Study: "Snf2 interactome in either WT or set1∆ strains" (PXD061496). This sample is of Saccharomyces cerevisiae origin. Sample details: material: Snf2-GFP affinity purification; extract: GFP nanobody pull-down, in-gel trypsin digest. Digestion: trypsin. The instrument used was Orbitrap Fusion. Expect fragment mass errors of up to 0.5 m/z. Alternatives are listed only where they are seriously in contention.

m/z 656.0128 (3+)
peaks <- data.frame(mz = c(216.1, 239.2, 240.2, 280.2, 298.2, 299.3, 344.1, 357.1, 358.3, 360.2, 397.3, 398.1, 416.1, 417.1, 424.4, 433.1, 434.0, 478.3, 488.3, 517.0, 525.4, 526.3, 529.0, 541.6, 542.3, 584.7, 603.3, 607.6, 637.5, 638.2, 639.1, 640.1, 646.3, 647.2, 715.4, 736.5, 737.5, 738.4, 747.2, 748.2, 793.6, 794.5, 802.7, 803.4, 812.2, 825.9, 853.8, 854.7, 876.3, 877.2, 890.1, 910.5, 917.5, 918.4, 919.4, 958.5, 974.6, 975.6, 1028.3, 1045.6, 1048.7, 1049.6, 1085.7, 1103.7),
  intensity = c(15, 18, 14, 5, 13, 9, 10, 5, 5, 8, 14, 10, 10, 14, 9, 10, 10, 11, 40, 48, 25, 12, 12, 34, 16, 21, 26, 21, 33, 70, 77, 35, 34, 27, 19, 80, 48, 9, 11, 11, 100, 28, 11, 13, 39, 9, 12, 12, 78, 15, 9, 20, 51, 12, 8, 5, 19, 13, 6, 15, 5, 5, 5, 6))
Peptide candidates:
1. SQKEEISDQK(+57.02)PIEHIK | low, 50%
2. SQKEEISDQKPIEH(+57.02)IK | very low, 10%
3. SQKEEISDQKPIE(+57.02)HIK | very low, 10%
Ion assignments for the leading candidate: 736.5 y6 | 876.3 y14(2+) | 917.5 b8 | 737.5 y6 M+1 | 812.2 y13(2+) | 525.4 y8(2+) | 910.5 b15(2+) | 715.4 b6 | 216.1 b2 | 1045.6 b9 | 397.3 y3 | 853.8 b14(2+) | 918.4 b8 M+1 | 344.1 b3 | 358.3 b6(2+)